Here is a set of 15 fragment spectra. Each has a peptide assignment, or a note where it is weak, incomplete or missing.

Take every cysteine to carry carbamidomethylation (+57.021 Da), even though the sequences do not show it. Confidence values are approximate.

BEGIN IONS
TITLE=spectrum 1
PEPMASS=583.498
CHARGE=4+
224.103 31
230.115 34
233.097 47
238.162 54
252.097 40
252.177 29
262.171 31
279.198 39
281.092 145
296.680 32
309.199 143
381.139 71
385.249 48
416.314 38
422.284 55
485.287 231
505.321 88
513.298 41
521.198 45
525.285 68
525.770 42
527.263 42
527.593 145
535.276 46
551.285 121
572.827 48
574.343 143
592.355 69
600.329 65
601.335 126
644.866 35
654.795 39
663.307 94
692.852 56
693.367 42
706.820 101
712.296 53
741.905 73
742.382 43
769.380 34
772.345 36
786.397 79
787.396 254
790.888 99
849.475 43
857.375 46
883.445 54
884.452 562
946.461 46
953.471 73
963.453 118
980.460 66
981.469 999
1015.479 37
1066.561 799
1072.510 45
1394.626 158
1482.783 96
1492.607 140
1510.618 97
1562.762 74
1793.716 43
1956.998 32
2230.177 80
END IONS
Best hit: R(+6)NSYR(+6)GHES(ph)EDSMS(ph)TLAGR(+6) [outside chance]; R(+6)NSYR(+6)GHES(ph)EDSMST(ph)LAGR(+6) [outside chance]; R(+6)NS(ph)YR(+6)GHESEDSMS(ph)TLAGR(+6) [outside chance]; R(+6)NS(ph)YR(+6)GHESEDSMST(ph)LAGR(+6) [outside chance]
Localization is not certain.
Fragment assignments, taking the likeliest candidate: 238.16 (y2), 262.17 (y5^2), 296.68 (y6-98^2), 309.20 (y3), 422.28 (y4), 505.32 (y5-18), 592.36 (y6-98), 663.31 (b11-98^2), 706.82 (b12-98^2), 712.30 (b11^2), 772.35 (b13-98^2), 1492.61 (b12-18), 1510.62 (b12)

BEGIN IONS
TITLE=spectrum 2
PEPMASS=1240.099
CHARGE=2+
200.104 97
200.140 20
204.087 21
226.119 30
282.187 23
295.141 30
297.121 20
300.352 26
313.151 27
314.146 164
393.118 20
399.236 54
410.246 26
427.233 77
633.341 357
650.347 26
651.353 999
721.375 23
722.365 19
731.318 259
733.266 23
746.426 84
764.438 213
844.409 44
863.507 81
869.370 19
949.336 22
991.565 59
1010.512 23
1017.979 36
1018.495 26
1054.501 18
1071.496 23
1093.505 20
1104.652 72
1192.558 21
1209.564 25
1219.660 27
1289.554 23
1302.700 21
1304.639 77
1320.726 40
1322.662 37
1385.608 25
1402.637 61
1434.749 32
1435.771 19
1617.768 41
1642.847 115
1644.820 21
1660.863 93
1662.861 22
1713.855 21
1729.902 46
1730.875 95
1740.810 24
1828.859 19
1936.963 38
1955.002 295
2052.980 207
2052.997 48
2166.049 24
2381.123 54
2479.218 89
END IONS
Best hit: AQNLPQS(ph)PENTDLQVIPGSQTR(+6) [secure]
Fragment assignments: 200.10 (b2), 226.12 (internal-PQ), 282.19 (y2), 297.12 (b3-17), 314.15 (b3), 393.12 (internal-PQS(ph)), 399.24 (a4), 410.25 (y3), 427.23 (b4), 633.34 (y6-18), 651.35 (y6), 746.43 (y7-18), 764.44 (y7), 863.51 (y8), 991.57 (y9), 1017.98 (y18-18^2), 1104.65 (y10), 1320.73 (y12), 1642.85 (y15-18), 1660.86 (y15), 1730.88 (b16-98), 1828.86 (b16), 1955.00 (y18-98), 2052.98 (y18), 2166.05 (y19)

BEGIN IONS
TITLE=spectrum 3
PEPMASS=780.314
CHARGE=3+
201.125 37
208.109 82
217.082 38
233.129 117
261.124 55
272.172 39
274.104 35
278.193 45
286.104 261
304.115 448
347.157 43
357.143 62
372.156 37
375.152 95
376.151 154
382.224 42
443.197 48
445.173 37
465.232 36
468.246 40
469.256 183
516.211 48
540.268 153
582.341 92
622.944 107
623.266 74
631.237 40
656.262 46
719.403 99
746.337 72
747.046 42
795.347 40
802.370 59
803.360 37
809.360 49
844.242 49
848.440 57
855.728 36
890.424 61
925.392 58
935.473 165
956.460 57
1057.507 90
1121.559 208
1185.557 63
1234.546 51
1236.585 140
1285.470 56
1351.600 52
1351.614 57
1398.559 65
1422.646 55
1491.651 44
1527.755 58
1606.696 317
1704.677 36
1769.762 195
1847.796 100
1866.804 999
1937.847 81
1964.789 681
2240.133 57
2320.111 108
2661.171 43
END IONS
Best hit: TSDAPYDS(ph)ADDWSEHISSSGK(+4) [secure]
Fragment assignments: 201.13 (internal-IS), 217.08 (internal-SE), 233.13 (internal-PY-28), 261.12 (internal-PY), 274.10 (internal-SDA), 286.10 (b3-18), 304.12 (b3), 347.16 (a4), 357.14 (b4-18), 375.15 (b4), 376.15 (internal-PYD), 382.22 (y4), 468.25 (y9^2), 469.26 (y5), 582.34 (y6), 719.40 (y7), 746.34 (y14-98^2), 848.44 (y8), 935.47 (y9), 1121.56 (y10), 1236.59 (y11), 1351.60 (y12), 1422.65 (y13), 1491.65 (y14-98), 1606.70 (y15-98), 1704.68 (y15), 1769.76 (y16-98), 1866.80 (y17-98), 1937.85 (y18-98), 1964.79 (y17)

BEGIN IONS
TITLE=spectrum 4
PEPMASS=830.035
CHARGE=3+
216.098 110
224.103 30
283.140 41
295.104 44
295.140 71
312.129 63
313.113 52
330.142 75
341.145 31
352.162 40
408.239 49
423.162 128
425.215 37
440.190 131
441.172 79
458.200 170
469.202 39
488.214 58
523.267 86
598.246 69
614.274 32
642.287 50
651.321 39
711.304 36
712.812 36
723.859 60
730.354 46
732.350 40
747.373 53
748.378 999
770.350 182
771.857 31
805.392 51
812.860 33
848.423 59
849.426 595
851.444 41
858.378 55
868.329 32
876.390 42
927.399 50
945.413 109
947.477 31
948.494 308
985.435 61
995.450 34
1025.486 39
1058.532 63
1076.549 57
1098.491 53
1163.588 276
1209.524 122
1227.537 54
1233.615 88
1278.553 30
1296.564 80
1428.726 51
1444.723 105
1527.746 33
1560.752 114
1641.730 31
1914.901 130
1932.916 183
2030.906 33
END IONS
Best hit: QGGSQPSSFS(ph)PGQSQVTPQDQEK(+4) [probable]
Fragment assignments: 216.10 (internal-SQ), 283.14 (internal-PGQ), 312.13 (b4-18), 313.11 (b4-17), 330.14 (b4), 341.15 (internal-PQD), 408.24 (y3), 425.22 (y7^2), 440.19 (b5-18), 441.17 (b5-17), 458.20 (b5), 469.20 (internal-PQDQ), 523.27 (y4), 598.25 (internal-PQDQE), 642.29 (b7), 651.32 (y5), 711.30 (b8-18), 748.38 (y6), 849.43 (y7), 858.38 (b9-18), 876.39 (b9), 945.41 (b10-98), 948.49 (y8), 1058.53 (y9-18), 1076.55 (y9), 1163.59 (y10), 1227.54 (b13-98), 1932.92 (y18-98), 2030.91 (y18)

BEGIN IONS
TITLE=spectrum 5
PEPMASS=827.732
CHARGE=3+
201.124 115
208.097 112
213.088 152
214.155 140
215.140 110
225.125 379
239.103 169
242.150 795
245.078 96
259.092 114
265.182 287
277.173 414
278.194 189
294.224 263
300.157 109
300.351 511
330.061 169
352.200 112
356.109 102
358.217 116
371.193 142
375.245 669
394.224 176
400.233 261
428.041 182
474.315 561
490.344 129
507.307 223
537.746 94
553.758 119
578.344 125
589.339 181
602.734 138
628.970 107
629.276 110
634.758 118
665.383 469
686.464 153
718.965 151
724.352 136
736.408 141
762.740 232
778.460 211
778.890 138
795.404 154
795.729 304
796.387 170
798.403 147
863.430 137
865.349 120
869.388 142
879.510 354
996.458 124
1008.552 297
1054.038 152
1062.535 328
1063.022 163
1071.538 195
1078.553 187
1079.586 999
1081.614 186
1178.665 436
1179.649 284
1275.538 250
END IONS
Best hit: LQEDTS(ph)AHQNVVAETLSALENK(+4) [favoured]; LQEDT(ph)SAHQNVVAETLSALENK(+4) [outside chance]
Localization is not certain.
Fragment assignments, taking the likeliest candidate: 214.16 (a2), 225.13 (b2-17), 242.15 (b2), 265.18 (y2), 300.16 (internal-VAE), 371.19 (b3), 394.22 (y3), 507.31 (y4), 553.76 (b10-98^2), 578.34 (y5), 602.73 (b10^2), 665.38 (y6), 778.46 (y7), 879.51 (y8), 1008.55 (y9), 1071.54 (y20-98^2), 1079.59 (y10), 1178.67 (y11)

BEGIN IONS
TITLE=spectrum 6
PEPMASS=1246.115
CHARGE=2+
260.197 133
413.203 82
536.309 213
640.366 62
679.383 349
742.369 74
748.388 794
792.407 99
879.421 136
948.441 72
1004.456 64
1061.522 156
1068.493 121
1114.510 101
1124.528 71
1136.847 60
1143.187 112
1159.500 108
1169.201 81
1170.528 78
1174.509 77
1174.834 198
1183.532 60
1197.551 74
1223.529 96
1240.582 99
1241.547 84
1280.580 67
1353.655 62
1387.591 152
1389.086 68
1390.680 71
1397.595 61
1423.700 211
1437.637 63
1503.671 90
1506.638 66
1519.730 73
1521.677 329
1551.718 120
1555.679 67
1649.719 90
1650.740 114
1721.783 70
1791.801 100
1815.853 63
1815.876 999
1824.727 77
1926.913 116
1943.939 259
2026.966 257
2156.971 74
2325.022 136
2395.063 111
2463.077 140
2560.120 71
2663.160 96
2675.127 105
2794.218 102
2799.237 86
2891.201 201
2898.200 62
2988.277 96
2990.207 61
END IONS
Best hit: LSVSSLLAAGAPM(ox)SSSAS(ph)VPNLSSR(+6) [outside chance]; LSVSSLLAAGAPM(ox)SSS(ph)ASVPNLSSR(+6) [outside chance]; LSVSSLLAAGAPM(ox)SS(ph)SASVPNLSSR(+6) [outside chance]; LSVSSLLAAGAPM(ox)S(ph)SSASVPNLSSR(+6) [outside chance]
Localization is not certain.
Fragment assignments, taking the likeliest candidate: 679.38 (y6), 1423.70 (y14-98), 1503.67 (y14-18), 1521.68 (y14), 1649.72 (y16), 1791.80 (y18)

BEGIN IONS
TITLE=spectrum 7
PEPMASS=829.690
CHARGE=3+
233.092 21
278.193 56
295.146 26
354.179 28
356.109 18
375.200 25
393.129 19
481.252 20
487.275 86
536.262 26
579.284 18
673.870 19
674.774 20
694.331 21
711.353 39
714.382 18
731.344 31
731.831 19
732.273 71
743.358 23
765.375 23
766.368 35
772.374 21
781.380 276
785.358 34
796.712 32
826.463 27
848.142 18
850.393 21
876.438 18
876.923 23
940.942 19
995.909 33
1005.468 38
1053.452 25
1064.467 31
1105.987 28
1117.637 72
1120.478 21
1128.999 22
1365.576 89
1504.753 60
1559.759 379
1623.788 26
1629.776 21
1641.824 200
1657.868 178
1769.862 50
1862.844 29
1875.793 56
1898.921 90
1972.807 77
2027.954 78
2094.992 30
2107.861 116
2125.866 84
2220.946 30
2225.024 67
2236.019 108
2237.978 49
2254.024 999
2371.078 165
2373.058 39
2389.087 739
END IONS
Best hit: YS(ph)EEEQHEEEER(+6)PTNYSIK(+4) [favoured]
Fragment assignments: 233.09 (b2-98), 826.46 (y7), 876.44 (y14-18^2), 876.92 (y14-17^2), 940.94 (y15-18^2), 1005.47 (y16-18^2), 1117.64 (y9), 1504.75 (y12), 1623.79 (y13-18), 1641.82 (y13), 1769.86 (y14), 1875.79 (b15-98), 1898.92 (y15), 2027.95 (y16), 2125.87 (b17-98)

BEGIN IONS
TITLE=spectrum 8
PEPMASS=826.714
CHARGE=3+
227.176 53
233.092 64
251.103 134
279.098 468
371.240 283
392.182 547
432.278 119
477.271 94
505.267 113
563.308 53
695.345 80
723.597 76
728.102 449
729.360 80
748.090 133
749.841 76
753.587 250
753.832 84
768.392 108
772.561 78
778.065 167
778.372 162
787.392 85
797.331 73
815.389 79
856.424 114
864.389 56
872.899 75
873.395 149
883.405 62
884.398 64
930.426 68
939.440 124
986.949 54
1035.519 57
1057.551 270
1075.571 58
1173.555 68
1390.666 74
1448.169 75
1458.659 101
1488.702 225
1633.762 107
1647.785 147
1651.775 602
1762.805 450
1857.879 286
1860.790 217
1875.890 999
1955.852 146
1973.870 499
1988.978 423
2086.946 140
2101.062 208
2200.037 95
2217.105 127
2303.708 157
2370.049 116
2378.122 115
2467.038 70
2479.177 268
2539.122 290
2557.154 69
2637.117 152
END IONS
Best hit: YDLILDEQAEDSK(+4)S(ph)SHSHTSK(+4) [favoured]; YDLILDEQAEDSK(+4)SS(ph)HSHTSK(+4) [outside chance]; YDLILDEQAEDS(ph)K(+4)SSHSHTSK(+4) [outside chance]
Localization is not certain.
Fragment assignments, taking the likeliest candidate: 227.18 (internal-LI), 251.10 (a2), 279.10 (b2), 392.18 (b3), 477.27 (a4), 505.27 (b4), 563.31 (y5), 787.39 (y7), 856.42 (y8-98), 864.39 (y15-18^2), 873.40 (y15^2), 1075.57 (y10-98), 1173.56 (y10), 1390.67 (y13-98), 1647.79 (y15-98), 1762.81 (y16-98), 1860.79 (y16), 1875.89 (y17-98), 1955.85 (y17-18), 1973.87 (y17), 1988.98 (y18-98), 2086.95 (y18), 2200.04 (y19), 2217.11 (y20-98)

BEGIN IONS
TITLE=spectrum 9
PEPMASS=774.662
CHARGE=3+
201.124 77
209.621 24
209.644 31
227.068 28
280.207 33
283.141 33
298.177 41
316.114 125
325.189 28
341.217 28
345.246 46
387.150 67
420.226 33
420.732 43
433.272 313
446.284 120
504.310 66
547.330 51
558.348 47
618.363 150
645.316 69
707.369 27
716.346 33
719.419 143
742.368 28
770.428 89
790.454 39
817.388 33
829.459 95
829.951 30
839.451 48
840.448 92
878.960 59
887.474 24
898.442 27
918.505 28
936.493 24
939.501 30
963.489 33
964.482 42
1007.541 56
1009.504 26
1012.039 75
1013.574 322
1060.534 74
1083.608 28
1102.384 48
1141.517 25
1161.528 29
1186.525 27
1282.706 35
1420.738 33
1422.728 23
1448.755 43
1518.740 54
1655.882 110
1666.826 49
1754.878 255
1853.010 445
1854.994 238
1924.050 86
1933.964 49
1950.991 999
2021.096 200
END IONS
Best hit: EAGLS(ph)QSHDDLSNATATPS(ph)VR(+6) [uncertain]; EAGLSQS(ph)HDDLSNATATPS(ph)VR(+6) [outside chance]; EAGLS(ph)QSHDDLSNATAT(ph)PSVR(+6) [outside chance]
Localization is not certain.
Fragment assignments, taking the likeliest candidate: 280.21 (y2), 446.28 (y4-98), 547.33 (y5-98), 618.36 (y6-98), 645.32 (y5), 716.35 (y6), 719.42 (y7-98), 790.45 (y8-98), 817.39 (y7), 1102.38 (b10-18)

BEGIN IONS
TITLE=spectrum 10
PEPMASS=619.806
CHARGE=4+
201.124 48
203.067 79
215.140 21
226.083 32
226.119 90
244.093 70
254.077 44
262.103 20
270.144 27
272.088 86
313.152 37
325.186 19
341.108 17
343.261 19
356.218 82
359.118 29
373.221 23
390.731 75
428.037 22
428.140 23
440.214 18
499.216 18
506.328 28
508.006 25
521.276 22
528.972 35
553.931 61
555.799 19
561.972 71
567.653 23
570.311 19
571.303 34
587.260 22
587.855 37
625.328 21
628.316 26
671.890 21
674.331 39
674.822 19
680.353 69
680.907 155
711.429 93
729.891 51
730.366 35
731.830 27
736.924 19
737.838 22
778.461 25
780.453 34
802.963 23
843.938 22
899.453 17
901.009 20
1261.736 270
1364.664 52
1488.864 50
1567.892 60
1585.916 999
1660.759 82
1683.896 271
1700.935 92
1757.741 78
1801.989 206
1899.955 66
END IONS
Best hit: DSSSSLTDPQVSYVK(+4)S(ph)PAAER(+6)R(+6) [secure]
Fragment assignments: 201.12 (internal-SL), 203.07 (b2), 215.14 (internal-LT), 226.12 (internal-PQ), 262.10 (a3), 272.09 (b3-18), 325.19 (internal-PQV), 343.26 (y2), 356.22 (y6^2), 359.12 (b4-18), 390.73 (y7-98^2), 440.21 (internal-DPQV), 506.33 (y9-98^2), 561.97 (y14^3), 587.86 (y10-98^2), 680.35 (y11^2), 680.91 (y12-98^2), 711.43 (y6), 729.89 (y12^2), 780.45 (y7-98), 1261.74 (y11-98), 1488.86 (y13-98), 1585.92 (y14-98), 1683.90 (y14), 1700.94 (y15-98), 1801.99 (y16-98), 1899.96 (y16)

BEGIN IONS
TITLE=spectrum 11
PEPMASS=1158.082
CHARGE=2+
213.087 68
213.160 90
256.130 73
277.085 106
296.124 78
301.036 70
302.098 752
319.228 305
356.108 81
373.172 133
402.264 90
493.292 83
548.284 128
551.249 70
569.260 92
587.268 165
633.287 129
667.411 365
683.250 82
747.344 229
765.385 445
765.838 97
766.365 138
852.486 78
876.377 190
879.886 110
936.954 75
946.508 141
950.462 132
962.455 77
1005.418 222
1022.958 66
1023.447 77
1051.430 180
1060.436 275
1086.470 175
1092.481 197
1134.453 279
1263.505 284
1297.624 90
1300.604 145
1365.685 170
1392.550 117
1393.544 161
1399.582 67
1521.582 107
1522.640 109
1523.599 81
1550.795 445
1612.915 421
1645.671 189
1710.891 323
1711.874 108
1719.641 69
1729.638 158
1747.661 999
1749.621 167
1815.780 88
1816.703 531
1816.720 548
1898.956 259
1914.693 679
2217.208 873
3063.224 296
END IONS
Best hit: SSVETTPSVIQHVGQPPAT(ph)PAK(+4) [uncertain]
Fragment assignments: 256.13 (b3-18), 319.23 (y3), 402.26 (y4-98), 587.27 (b6-18), 667.41 (y7-98), 765.39 (y7), 852.49 (y9-98), 950.46 (y9), 1297.62 (y12-17), 1365.69 (b13), 1550.80 (b15), 1612.92 (y16-98), 1710.89 (y16), 1898.96 (b19-98)

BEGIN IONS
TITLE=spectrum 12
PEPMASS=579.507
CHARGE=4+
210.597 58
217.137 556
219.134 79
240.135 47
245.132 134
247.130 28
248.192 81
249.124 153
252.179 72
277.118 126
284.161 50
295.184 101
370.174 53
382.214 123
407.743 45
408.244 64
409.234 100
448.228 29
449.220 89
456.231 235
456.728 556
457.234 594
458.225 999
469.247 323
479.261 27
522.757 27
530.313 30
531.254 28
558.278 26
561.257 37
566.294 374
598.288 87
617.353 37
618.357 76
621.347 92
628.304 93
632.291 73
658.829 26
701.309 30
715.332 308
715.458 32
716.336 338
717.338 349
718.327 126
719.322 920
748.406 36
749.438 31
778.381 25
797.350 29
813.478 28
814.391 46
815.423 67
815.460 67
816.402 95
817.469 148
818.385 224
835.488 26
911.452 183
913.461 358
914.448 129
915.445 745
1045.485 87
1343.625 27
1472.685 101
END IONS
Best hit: FEADLK(+4)DK(+4)M(ox)EGS(ph)DFESSGGR(+6) [probable]
Fragment assignments: 249.12 (a2), 277.12 (b2), 295.18 (y3), 382.21 (y4), 469.25 (y5), 598.29 (y6), 1472.69 (b13-98)

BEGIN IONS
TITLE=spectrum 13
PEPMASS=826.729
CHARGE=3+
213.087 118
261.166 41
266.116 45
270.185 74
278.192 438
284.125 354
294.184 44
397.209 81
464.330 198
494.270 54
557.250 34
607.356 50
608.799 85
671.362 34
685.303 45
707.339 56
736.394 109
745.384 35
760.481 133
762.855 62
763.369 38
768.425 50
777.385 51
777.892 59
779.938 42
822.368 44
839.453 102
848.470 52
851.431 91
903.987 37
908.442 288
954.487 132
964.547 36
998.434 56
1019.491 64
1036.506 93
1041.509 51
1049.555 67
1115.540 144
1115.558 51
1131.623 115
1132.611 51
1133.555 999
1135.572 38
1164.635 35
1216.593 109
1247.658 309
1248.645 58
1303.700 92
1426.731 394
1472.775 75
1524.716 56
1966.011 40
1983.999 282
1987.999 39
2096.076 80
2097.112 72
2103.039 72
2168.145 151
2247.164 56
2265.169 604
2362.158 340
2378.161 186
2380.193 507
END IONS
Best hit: DPALCQHK(+4)PLT(ph)PQGDELSEPR(+6) [secure]
Fragment assignments: 213.09 (b2), 261.17 (y2-17), 266.12 (b3-18), 278.19 (y2), 284.13 (b3), 397.21 (b4), 494.27 (y4), 557.25 (b5), 607.36 (y5), 608.80 (y11-98^2), 685.30 (b6), 707.34 (internal-PALCQH), 736.39 (y6), 762.86 (y13^2), 779.94 (y14-98^2), 822.37 (b7), 848.47 (y15-98^2), 851.43 (y7), 908.44 (y8), 954.49 (b8), 1019.49 (y9-17), 1036.51 (y9), 1041.51 (y17^2), 1115.54 (y10-18), 1133.56 (y10), 1164.64 (b10), 1216.59 (y11-98), 1247.66 (b11-98), 1426.73 (y13-98), 1472.78 (b13-98), 1524.72 (y13), 1984.00 (y17-98), 2097.11 (y18-98), 2103.04 (b19-98), 2168.15 (y19-98), 2265.17 (y20-98)

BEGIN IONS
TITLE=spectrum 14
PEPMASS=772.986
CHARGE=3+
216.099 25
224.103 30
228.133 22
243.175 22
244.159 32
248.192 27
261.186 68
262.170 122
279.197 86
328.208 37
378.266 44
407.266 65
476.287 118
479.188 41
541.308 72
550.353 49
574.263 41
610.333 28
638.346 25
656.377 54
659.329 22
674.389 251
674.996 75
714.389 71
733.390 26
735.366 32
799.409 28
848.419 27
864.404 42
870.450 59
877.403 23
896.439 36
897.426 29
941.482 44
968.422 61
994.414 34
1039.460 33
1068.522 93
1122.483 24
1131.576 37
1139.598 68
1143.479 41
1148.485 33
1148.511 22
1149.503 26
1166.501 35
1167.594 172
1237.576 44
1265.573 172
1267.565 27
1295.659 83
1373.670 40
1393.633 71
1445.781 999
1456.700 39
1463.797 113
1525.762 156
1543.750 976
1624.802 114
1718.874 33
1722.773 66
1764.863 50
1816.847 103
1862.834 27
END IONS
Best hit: MIVNDYEGNDS(ph)EAEDLNFR(+6) [uncertain]
Fragment assignments: 328.21 (y2), 799.41 (y6), 870.45 (y7), 1068.52 (y9-98), 1148.49 (y9-18), 1166.50 (y9)

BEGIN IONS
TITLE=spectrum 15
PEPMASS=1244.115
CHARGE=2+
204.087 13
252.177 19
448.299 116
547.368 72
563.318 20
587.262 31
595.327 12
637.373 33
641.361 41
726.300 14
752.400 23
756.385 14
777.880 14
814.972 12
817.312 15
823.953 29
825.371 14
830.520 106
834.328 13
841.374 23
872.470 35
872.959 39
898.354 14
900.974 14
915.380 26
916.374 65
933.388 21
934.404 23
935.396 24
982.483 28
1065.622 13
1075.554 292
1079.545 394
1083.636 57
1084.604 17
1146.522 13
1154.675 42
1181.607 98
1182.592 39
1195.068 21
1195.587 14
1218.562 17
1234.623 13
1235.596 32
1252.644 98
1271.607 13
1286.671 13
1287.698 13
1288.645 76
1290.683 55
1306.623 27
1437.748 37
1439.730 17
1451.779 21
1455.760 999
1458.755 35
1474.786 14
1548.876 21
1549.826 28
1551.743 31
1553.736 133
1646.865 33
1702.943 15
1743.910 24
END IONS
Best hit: LSEGEGNGPPPTVAPSS(ph)PSVVPVAR(+6) [favoured]; LSEGEGNGPPPTVAPS(ph)SPSVVPVAR(+6) [outside chance]
Localization is not certain.
Fragment assignments, taking the likeliest candidate: 252.18 (y2), 448.30 (y4), 547.37 (y5), 563.32 (internal-PPPTVA), 830.52 (y8), 841.37 (b9), 872.47 (y17^2), 900.97 (y18^2), 1079.55 (y22^2), 1083.64 (y11-98), 1154.68 (y12-98), 1181.61 (y11), 1218.56 (b13-17), 1234.62 (y12-18), 1235.60 (b13), 1252.64 (y12), 1306.62 (b14), 1548.88 (y16-98), 1549.83 (y15), 1646.87 (y16), 1743.91 (y17)

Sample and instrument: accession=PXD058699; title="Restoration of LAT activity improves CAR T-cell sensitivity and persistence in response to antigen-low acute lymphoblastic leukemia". Derived from Homo sapiens. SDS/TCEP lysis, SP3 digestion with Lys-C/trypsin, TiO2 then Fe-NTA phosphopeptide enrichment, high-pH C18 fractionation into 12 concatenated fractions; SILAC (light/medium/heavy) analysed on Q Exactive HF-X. The enzyme used for digestion was trypsin. The data come from Q Exactive HF-X. Charge deconvolution was applied to those fragments whose charge was readable.